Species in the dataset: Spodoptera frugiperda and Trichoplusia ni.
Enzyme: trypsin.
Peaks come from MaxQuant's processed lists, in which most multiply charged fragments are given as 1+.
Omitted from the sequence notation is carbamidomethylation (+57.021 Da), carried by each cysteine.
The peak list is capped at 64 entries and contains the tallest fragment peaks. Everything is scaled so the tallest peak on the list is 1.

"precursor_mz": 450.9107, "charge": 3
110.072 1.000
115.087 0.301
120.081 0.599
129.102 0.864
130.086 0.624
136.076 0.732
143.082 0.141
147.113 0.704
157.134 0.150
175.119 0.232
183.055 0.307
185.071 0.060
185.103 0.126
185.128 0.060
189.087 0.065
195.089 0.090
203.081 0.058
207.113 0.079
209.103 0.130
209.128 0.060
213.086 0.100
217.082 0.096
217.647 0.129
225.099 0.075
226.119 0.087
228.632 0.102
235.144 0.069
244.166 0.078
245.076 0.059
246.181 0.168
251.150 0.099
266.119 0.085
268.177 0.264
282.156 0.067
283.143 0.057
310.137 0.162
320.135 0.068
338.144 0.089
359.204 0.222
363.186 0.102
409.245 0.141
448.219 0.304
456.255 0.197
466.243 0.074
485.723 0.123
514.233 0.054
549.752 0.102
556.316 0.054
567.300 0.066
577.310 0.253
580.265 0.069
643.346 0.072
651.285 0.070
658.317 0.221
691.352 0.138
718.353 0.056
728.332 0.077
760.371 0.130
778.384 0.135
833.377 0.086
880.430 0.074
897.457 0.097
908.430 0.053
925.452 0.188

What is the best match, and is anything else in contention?
KRPPDNSFYVK
Conf.: very strong, 99%

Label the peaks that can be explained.
ion	m/z
imm(F)	120.08
y1-H2O	129.10
y1-NH3	130.09
imm(Y)	136.08
y1	147.11
y2	246.18
b2-NH3	268.18
internal PPD	310.14
y3	409.25
internal RPPD	466.24
y4	556.32
b5-NH3	577.31
y5	643.35
b6-NH3	691.35
b7-NH3	778.38
b8-NH3	925.45

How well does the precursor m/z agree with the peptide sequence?
The computed m/z is 450.9103; the error is therefore +0.8 ppm.

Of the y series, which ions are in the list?
y1, y2, y3, y4 and y5.

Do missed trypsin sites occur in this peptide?
The peptide has 1, after K1.